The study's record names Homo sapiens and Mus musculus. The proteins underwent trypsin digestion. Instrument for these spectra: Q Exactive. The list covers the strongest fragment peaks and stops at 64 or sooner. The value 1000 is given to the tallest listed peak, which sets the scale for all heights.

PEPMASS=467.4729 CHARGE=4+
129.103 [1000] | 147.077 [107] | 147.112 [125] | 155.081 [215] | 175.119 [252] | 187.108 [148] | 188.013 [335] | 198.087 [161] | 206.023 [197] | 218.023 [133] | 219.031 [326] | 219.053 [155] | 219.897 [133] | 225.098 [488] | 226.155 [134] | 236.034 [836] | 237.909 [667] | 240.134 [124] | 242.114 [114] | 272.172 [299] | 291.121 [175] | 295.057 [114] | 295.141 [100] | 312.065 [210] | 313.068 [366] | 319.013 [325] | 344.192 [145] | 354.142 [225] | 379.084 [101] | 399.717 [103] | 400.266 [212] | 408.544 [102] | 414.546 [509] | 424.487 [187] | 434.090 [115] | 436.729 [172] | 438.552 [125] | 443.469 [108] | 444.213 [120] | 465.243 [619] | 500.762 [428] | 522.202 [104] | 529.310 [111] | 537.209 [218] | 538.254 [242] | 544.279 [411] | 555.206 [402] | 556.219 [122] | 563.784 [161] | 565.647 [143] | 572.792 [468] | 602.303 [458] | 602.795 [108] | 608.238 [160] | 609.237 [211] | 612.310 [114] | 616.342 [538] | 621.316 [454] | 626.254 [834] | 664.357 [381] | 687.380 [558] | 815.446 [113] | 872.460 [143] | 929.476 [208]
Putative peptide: SHESNAPGSAGGQASEKPR
Est. probability: 99%
Elemental formula: C74H119N27O30; Monoisotopic mass: 1865.8616 Da; Mass error: +0.5 ppm; Intensity explained: 48%; Source protein: Mitotic deacetylase-associated SANT domain protein (MIDEAS, Q6PJG2); Protein positions: 988-1006; Organism: Homo sapiens; Stretches of unproven order: S1-H2, S4-A6
Peak annotations:
155.08	int PG
175.12	y1
225.10	b2
226.16	int KP
242.11	int PGS
272.17	y2
344.19	y6++
354.14	b3
400.27	y3
414.55	y13+++
436.73	y8++
465.24	y9++
500.76	y10++
529.31	y4
537.21	b5-H2O
544.28	y11++
563.78	y12-H2O++
572.79	y12++
608.24	b6-H2O
612.31	y13-H2O++
616.34	y5
621.32	y13++
626.25	b6
687.38	y6
815.45	y7
872.46	y8
929.48	y9